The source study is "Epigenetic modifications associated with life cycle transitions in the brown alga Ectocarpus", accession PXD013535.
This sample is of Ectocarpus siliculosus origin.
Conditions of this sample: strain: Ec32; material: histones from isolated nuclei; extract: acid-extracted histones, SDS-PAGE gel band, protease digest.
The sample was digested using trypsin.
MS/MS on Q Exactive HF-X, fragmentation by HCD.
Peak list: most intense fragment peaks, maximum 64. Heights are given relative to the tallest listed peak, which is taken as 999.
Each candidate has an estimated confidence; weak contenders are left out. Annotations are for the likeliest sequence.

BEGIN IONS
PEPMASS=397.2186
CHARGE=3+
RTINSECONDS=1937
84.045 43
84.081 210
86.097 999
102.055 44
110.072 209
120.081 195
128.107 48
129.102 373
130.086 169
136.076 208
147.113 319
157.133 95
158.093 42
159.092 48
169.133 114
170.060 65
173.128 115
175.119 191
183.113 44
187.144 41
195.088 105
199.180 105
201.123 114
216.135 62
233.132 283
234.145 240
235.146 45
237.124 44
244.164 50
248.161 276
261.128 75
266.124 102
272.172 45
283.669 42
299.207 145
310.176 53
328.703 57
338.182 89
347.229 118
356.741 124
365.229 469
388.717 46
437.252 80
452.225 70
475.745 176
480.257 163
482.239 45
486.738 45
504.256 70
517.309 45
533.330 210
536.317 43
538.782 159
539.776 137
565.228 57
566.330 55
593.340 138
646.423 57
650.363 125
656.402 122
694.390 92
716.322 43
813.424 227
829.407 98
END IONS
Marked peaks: 147.11 -> y1+ +K; 248.16 -> y2+ +T; 482.24 -> y8++; 538.78 -> y9++ +L; 129.10 -> y1-H2O+; 130.09 -> y1-NH3+; 199.18 -> a2+; 84.05 -> immonium E-H2O; 84.08 -> immonium K-NH3; 86.10 -> immonium L/I; 102.06 -> immonium E
Proposed peptides:
* LLRELSDDTK	fairly confident, 90%
PTMs: none
Elemental formula: C50H88N14O19
Calculated mass: 1188.6350 Da
Cleavages seen: 4 of 9
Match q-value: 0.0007
Protein match: PDZ domain-containing protein (Esi_0082_0088, D8LTE7)
Residues: 198-207
Precursor neutral mass: 1188.634 Da
Probably mixed in: LAGHYNVVYR/3 at m/z 397.88, with 175.12 -> y1+; 338.18 -> y2+; 437.25 -> y3+; 536.32 -> y4+; 650.36 -> y5+; 813.42 -> y6+